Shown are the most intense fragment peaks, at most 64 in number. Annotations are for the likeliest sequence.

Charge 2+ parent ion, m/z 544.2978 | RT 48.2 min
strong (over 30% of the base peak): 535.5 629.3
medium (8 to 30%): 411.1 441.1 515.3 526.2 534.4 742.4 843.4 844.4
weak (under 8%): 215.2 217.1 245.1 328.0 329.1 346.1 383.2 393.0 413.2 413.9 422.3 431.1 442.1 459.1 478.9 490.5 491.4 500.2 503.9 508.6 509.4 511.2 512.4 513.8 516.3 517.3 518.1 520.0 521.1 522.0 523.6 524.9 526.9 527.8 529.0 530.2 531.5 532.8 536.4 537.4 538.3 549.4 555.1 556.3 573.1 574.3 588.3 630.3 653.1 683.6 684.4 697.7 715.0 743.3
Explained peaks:
* 515.3 = y4
* 629.3 = y5 +N
* 742.4 = y6 +I
* 843.4 = y7 +T
* 245.1 = b2 +ML
* 346.1 = b3 +T
* 459.1 = b4 +I
* 217.1 = a2
* 535.5 = parent-H2O²⁺
* 516.3 = y4+i
* 630.3 = y5+i
* 743.3 = y6+i
* 844.4 = y7+i
Putative peptide: MLTINPSK[Formyl]R
Certainty: medium
Competing matches: MLTINPS[Formyl]KR - very low
Precursor neutral mass: 1086.581 Da

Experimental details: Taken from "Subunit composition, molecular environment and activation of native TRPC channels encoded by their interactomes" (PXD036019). Species in the dataset: Mus musculus and Rattus norvegicus. Sample details: material: brain plasma membrane-enriched fraction; extract: solubilised in ComplexioLyte CL-91. Protease: trypsin. The method of fragmentation was CID. Fragment masses are of low resolution, good to about 0.5 m/z.